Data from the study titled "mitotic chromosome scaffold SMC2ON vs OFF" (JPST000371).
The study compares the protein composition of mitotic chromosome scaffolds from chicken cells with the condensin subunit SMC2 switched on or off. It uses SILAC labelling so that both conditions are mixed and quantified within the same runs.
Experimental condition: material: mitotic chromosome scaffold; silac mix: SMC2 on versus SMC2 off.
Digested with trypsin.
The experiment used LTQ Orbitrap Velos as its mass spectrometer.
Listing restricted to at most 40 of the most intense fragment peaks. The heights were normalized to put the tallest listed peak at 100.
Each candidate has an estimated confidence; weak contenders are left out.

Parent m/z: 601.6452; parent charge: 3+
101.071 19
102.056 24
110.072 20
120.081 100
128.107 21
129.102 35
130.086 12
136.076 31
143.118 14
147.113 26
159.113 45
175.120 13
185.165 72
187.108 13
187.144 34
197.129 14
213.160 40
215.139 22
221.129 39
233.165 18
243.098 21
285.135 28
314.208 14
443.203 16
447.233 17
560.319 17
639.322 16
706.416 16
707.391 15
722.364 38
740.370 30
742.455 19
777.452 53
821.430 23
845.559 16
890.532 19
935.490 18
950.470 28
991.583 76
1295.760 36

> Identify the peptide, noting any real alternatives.
#1 FHGTPVTIENFLNWK, probability 0.99

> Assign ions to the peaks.
ion	m/z
immonium E	102.056
immonium H	110.072
immonium F	120.081
y1-H2O	129.102
y1-NH3	130.086
y1	147.113
b2	285.135
int(VTI)	314.208
b4	443.203
y3	447.233
y4	560.319
b6	639.322
y5	707.391
b7-H2O	722.364
b7	740.370
y6	821.430
y7	950.470